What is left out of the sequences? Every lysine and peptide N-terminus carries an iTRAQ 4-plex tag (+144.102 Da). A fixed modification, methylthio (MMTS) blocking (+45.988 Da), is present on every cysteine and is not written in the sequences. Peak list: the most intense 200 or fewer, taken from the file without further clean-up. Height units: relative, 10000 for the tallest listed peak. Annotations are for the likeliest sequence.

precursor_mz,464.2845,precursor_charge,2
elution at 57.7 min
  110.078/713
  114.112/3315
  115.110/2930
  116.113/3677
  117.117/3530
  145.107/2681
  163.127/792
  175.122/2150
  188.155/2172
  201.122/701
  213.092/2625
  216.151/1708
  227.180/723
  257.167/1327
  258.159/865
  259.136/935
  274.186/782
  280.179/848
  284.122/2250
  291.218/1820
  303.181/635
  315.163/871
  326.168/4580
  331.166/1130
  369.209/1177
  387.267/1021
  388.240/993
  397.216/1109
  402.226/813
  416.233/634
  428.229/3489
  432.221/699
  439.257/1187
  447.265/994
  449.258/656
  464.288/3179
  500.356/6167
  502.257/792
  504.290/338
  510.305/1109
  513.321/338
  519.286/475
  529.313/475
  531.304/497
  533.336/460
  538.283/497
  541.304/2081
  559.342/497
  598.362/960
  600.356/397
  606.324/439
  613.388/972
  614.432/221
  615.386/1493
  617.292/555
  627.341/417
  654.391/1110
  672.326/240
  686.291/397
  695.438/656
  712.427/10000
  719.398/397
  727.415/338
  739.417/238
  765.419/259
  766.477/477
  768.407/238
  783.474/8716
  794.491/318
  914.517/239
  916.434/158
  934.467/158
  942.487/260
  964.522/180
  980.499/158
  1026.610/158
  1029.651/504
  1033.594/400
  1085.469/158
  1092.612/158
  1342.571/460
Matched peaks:
- 175.122: y1 +R
- 274.186: y2 +V
- 387.267: y3 +I
- 500.356: y4 +I
- 615.386: y5 +D
- 712.427: y6 +P
- 428.229: b3 +APD
- 541.304: b4 +I
- 654.391: b5 +I
- 598.362: y5-NH3
- 188.155: a1
- 464.288: precursor²⁺
- 326.168: PDI internal
- 439.257: PDII internal
- 145.107: intact tag
- 114.112: tag reporter
- 115.110: tag reporter
- 116.113: tag reporter
- 117.117: tag reporter
First choice: APDIIVR
Estimated probability: 0.99
Modified residues: only the fixed ones
Formula: C39[13C]3H74N11[15N]O11
Monoisotopic mass: 926.5671 Da
Error: -13.6 ppm
Intensity explained: 54%
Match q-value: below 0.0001
From protein: DNA-directed RNA polymerase subunit beta' (rpoC, A0A179B8W5)
Neutral mass: 926.554 Da

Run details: The sample under study is from Acidithiobacillus ferrooxidans ATCC 53993. Experimental condition: strain: ATCC 53993; material: cells; itraq mix: control (114), adapted to 100 mM CdSO4 (115), 60 min shock in 75 mM CdSO4 (116). Peptides were generated by digestion with trypsin. Recorded on TripleTOF 5600.